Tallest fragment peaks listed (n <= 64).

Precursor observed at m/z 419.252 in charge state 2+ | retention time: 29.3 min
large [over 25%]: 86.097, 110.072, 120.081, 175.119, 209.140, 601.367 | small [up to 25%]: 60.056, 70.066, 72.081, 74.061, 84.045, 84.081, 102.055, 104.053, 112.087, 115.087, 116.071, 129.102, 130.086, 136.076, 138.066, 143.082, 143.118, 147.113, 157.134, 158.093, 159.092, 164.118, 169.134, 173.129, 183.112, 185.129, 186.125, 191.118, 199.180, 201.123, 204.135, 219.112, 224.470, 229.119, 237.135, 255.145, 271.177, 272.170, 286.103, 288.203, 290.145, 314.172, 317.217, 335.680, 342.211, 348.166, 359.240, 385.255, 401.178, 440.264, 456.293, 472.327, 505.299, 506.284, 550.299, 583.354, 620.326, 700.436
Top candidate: HVELALR (secure, 99%)
Intensity explained: 62% | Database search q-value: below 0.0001 | Source protein: Citramalate synthase (cimA, A0ABY6IC80) | Residues: 123-129 | Organism: Streptomyces peucetius | Neutral mass: 836.489 Da | Order taken from the database: none
Peak assignments:
72.081	immonium V
84.045	immonium E-H2O
86.097	immonium L/I
102.055	immonium E
110.072	immonium H
112.087	immonium R-NH3
157.134	int. LA-CO
158.093	y1-NH3
175.119	y1
185.129	int. LA
201.123	int. VE-CO
209.140	a2
229.119	int. VE
237.135	b2
271.177	y2-NH3
288.203	y2
314.172	int. ELA
342.211	y3-NH3
348.166	b3-H2O
359.240	y3
472.327	y4
550.299	b5
583.354	y5-H2O
601.367	y5
700.436	y6

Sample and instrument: This sample is of Streptomyces peucetius subsp. caesius origin. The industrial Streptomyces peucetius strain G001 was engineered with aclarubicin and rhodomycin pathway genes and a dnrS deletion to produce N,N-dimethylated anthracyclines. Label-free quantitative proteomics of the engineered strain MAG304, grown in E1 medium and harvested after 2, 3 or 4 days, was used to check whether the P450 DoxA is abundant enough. Proteolysis: trypsin. Fragmentation was carried out by HCD, with Q Exactive HF as the instrument.